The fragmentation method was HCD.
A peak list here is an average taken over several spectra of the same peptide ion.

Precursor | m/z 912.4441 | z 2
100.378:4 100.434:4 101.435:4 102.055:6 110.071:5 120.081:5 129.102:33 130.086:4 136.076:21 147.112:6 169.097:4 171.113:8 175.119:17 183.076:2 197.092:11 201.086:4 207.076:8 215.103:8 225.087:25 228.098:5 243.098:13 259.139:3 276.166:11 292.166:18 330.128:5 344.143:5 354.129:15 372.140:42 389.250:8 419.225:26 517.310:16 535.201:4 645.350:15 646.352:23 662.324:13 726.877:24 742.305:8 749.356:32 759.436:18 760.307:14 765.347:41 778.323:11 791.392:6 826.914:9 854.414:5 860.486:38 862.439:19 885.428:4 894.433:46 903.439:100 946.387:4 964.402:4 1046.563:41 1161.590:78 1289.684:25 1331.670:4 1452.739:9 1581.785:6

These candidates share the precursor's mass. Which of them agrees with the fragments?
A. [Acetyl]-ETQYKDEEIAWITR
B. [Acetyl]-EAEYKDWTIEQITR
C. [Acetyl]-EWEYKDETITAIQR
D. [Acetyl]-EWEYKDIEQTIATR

Answer: B
Matched b and y ions: 6 for A, 21 for B, 4 for C and 5 for D.

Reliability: 0.99
Fragment ions: Imm-E (102.06), Imm-Y (136.08), y1 (175.12), internal AE-H2O (183.08), internal AE (201.09), a2 (215.10), b2-H2O (225.09), b2 (243.10), y2-NH3 (259.14), y2 (276.17), internal YK (292.17), a3 (344.14), b3-H2O (354.13), b3 (372.14), y3 (389.25), y4 (517.31), b4 (535.20), y10(2+) (645.35), y5 (646.35), y11(2+) (726.88), y6 (759.44), b6-H2O (760.31), b6 (778.32), y12(2+) (791.39), y13(2+) (826.91), y7 (860.49), prec-H2O(2+) (903.44), b7-H2O (946.39), b7 (964.40), y8 (1046.56), y9 (1161.59), y10 (1289.68), y11 (1452.74), y12 (1581.79)